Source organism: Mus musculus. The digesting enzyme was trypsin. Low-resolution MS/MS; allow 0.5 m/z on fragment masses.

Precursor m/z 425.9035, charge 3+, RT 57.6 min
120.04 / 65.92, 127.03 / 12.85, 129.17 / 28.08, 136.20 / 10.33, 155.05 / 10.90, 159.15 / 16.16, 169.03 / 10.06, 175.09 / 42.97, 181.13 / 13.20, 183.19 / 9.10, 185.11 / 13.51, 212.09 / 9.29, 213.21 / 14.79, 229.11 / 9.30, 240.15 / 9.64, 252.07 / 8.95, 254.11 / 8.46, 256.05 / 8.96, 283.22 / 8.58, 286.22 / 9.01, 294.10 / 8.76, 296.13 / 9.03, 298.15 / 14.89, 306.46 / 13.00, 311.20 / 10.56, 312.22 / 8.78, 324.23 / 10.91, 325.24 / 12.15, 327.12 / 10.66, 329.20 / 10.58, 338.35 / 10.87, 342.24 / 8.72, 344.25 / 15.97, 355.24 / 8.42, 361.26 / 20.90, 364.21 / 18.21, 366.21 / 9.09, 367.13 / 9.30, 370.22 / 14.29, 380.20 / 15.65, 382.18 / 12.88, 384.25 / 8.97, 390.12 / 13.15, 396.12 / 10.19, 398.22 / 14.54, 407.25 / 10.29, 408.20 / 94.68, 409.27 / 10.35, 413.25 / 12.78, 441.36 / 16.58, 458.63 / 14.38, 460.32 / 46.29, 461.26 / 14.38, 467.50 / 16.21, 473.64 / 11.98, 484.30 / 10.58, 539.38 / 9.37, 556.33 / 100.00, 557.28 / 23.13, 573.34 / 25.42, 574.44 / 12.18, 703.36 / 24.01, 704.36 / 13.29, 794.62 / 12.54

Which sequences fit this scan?
RVGGADFLVWR
Confidence: 0.99

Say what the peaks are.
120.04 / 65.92 [F immonium], 127.03 / 12.85 [n/a], 129.17 / 28.08 [a1], 136.20 / 10.33 [n/a], 155.05 / 10.90 [n/a], 159.15 / 16.16 [W immonium], 169.03 / 10.06 [n/a], 175.09 / 42.97 [y1], 181.13 / 13.20 [n/a], 183.19 / 9.10 [n/a], 185.11 / 13.51 [n/a], 212.09 / 9.29 [n/a], 213.21 / 14.79 [n/a], 229.11 / 9.30 [n/a], 240.15 / 9.64 [n/a], 252.07 / 8.95 [n/a], 254.11 / 8.46 [n/a], 256.05 / 8.96 [n/a], 283.22 / 8.58 [n/a], 286.22 / 9.01 [n/a], 294.10 / 8.76 [n/a], 296.13 / 9.03 [n/a], 298.15 / 14.89 [n/a], 306.46 / 13.00 [n/a], 311.20 / 10.56 [n/a], 312.22 / 8.78 [n/a], 324.23 / 10.91 [n/a], 325.24 / 12.15 [n/a], 327.12 / 10.66 [n/a], 329.20 / 10.58 [n/a], 338.35 / 10.87 [n/a], 342.24 / 8.72 [n/a], 344.25 / 15.97 [n/a], 355.24 / 8.42 [n/a], 361.26 / 20.90 [y2], 364.21 / 18.21 [n/a], 366.21 / 9.09 [n/a], 367.13 / 9.30 [n/a], 370.22 / 14.29 [b4], 380.20 / 15.65 [n/a], 382.18 / 12.88 [n/a], 384.25 / 8.97 [n/a], 390.12 / 13.15 [n/a], 396.12 / 10.19 [n/a], 398.22 / 14.54 [n/a], 407.25 / 10.29 [n/a], 408.20 / 94.68 [n/a], 409.27 / 10.35 [n/a], 413.25 / 12.78 [n/a], 441.36 / 16.58 [b5], 458.63 / 14.38 [n/a], 460.32 / 46.29 [y3], 461.26 / 14.38 [y3 isotope], 467.50 / 16.21 [n/a], 473.64 / 11.98 [n/a], 484.30 / 10.58 [n/a], 539.38 / 9.37 [n/a], 556.33 / 100.00 [b6], 557.28 / 23.13 [b6 isotope], 573.34 / 25.42 [y4], 574.44 / 12.18 [y4 isotope], 703.36 / 24.01 [b7], 704.36 / 13.29 [b7 isotope], 794.62 / 12.54 [n/a]

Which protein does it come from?
Inner nuclear membrane protein Man1 (Lemd3, Q9WU40), residues 746 to 756.